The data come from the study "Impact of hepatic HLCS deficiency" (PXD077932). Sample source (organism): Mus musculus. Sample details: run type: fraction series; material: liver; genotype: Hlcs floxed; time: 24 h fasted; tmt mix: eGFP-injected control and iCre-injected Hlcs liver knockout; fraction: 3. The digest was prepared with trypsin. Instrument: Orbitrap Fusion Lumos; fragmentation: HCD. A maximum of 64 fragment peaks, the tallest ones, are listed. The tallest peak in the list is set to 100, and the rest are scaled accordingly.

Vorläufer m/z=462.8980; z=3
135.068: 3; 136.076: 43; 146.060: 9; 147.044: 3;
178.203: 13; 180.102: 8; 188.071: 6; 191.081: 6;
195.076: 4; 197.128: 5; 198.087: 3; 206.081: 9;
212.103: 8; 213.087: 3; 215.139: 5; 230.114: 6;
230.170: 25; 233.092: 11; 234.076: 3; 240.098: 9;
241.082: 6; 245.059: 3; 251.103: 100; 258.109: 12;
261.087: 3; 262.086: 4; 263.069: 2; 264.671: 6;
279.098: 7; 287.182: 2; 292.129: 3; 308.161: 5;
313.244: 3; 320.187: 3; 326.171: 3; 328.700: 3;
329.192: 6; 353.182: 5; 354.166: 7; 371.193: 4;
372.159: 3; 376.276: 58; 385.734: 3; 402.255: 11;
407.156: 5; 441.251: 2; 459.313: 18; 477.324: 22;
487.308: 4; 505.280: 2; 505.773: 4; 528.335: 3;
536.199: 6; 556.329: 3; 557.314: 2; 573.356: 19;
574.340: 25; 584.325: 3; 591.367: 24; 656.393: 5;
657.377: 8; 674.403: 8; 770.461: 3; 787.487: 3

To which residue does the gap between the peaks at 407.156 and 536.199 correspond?
Spacing 129.043 -> glutamate (E), residue mass 129.043.

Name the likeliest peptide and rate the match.
DYQELM[+15.9949]NTK[+229.1629]
Conf.: very strong, 99%

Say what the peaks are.
y1 = 376.276, y2 = 477.324, y3 = 591.367, b2 = 279.098, b3 = 407.156, b4 = 536.199, y2-H2O = 459.313, y3-H2O = 573.356, y3-NH3 = 574.340, y3-H2O^2+ = 287.182, y4-CH4SO = 674.403, y5-CH4SO = 787.487, b2-H2O = 261.087, a2 = 251.103, internal-QE-CO = 230.114, internal-QE-H2O = 240.098, internal-QE = 258.109, internal-M[+15.9949]N = 262.086, internal-YQ = 292.129, internal-QEL-H2O = 353.182, internal-QEL = 371.193, imm Y = 136.076, tag ion = 230.170

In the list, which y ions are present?
y1, y2 and y3.